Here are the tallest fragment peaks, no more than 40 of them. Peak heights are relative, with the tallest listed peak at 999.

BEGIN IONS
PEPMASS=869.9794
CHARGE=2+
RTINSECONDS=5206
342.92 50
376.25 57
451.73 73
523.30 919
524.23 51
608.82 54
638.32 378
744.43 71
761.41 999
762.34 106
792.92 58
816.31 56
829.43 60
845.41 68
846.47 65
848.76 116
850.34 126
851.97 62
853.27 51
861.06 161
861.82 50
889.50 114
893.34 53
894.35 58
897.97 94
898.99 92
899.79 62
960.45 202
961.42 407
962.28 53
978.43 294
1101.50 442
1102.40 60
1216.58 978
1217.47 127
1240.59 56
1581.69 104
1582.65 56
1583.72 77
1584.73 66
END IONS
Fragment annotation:
* 376.25 = y1
* 523.30 = y2
* 638.32 = y3
* 850.34 = y5
* 978.43 = y6
* 1240.59 = y8
* 761.41 = b4
* 889.50 = b5
* 1101.50 = b7
* 1216.58 = b8
* 608.82 = b8^2
* 960.45 = y6-H2O
* 961.42 = y6-NH3
* 744.43 = b4-NH3
* 861.06 = prec-H2O^2
* 524.23 = y2+i
* 762.34 = b4+i
* 962.28 = y6-NH3+i
* 1102.40 = b7+i
* 1217.47 = b8+i
Peptide matches:
1. (+229.16)-LRFDQPDDFK(+229.16) | 99%
PTMs: a TMT 6/10/11-plex tag on the N-terminus and a TMT 6/10/11-plex tag on K10
Formula: C74[13C]8H125N17[15N]2O22
Calculated mass: 1737.9456 Da
Mass error: -0.8 ppm
Intensity explained: 80%
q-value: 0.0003
Protein: Basement membrane-specific heparan sulfate proteoglycan core protein (HSPG2, P98160)
Protein positions: 542-551
Observed mass: 1737.944 Da

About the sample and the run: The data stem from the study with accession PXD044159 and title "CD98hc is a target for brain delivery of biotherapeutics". Origin (species): Homo sapiens. Proteins were digested with trypsin. MS/MS on Orbitrap Fusion, fragmentation by CID. Low-resolution MS/MS; allow 0.5 m/z on fragment masses.